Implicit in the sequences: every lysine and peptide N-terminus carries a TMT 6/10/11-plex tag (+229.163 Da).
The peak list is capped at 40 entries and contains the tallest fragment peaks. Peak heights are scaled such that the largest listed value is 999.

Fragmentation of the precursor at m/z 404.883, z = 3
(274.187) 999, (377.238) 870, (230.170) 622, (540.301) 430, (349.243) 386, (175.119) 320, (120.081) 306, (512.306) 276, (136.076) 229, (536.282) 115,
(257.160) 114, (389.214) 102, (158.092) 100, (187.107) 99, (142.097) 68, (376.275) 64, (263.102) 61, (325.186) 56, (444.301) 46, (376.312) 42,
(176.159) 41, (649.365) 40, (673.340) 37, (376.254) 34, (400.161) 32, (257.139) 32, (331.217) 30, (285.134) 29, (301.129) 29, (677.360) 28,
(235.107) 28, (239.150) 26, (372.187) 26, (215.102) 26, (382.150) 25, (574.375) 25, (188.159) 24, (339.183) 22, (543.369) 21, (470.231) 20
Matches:
#1 FYHFDVR [near certain, 99%]
Mods: only the fixed ones | Elemental formula: C56[13C]4H82N13[15N]O13 | Calculated monoisotopic mass: 1211.6290 Da | Intensity explained: 91% | Cleavages seen: 6 of 6 | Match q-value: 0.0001 | Precursor neutral mass: 1211.627 Da | Stretches of unproven order: none
Ions assigned: 120.081 (immonium F), 136.076 (immonium Y), 158.092 (y(1)-17), 175.119 (y(1)), 187.107 (internal DV-28), 215.102 (internal DV), 230.170 (intact tag), 235.107 (internal FD-28), 257.139 (internal HF-28), 257.160 (y(2)-17), 263.102 (internal FD), 274.187 (y(2)), 285.134 (internal HF), 301.129 (internal YH), 339.183 (b(3)^2), 349.243 (a(1)), 372.187 (y(3)-17), 377.238 (b(1)), 389.214 (y(3)), 400.161 (internal HFD), 470.231 (b(5)^2), 512.306 (a(2)), 536.282 (y(4)), 540.301 (b(2)), 649.365 (a(3)), 673.340 (y(5)), 677.360 (b(3))

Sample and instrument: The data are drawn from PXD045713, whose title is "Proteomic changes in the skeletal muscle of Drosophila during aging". Species: Drosophila melanogaster. The digest was prepared with trypsin. MS instrument: Orbitrap Fusion | fragmentation: HCD.